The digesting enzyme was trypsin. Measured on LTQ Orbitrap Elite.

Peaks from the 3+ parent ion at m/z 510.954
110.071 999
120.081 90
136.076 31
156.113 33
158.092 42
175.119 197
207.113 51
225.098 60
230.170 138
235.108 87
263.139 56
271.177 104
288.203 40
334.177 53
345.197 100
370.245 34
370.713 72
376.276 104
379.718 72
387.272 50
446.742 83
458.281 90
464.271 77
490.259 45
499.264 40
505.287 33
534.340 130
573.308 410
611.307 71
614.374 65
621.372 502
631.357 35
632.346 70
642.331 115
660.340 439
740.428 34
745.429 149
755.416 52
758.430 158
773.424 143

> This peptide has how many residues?
Residue count: 11.

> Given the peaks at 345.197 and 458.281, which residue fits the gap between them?
The gap comes to 113.084. The residue that fits is leucine or isoleucine (L/I), residue mass 113.084.

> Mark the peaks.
[(175.119, "y1"), (288.203, "y2"), (387.272, "y3"), (534.340, "y4"), (621.372, "y5"), (758.430, "y6"), (379.718, "y6²⁺"), (345.197, "b1"), (458.281, "b2"), (573.308, "b3"), (660.340, "b4"), (773.424, "b5"), (499.264, "b7²⁺"), (158.092, "y1-NH3"), (271.177, "y2-NH3"), (370.245, "y3-NH3"), (370.713, "y6-H2O²⁺"), (642.331, "b4-H2O"), (755.416, "b5-H2O"), (446.742, "b6-H2O²⁺"), (490.259, "b7-H2O²⁺"), (632.346, "a4"), (745.429, "a5"), (207.113, "internal SF-CO"), (225.098, "internal HS"), (235.108, "internal SF"), (334.177, "internal SFV"), (110.071, "imm. H"), (120.081, "imm. F"), (230.170, "whole tag")]

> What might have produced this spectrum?
* (tmt)-DLDSLHSFVLR, 99%

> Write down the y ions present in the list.
y1, y2, y3, y4, y5 and y6.

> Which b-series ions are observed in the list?
b1, b2, b3, b4, b5 and b7.

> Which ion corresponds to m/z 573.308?
The peak at m/z 573.308 belongs to b3, i.e. the first 3 residues (DLD), charge 1+.

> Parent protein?
protein disulfide-isomerase (Txndc5, A0ABK0M279), residues 416 to 426.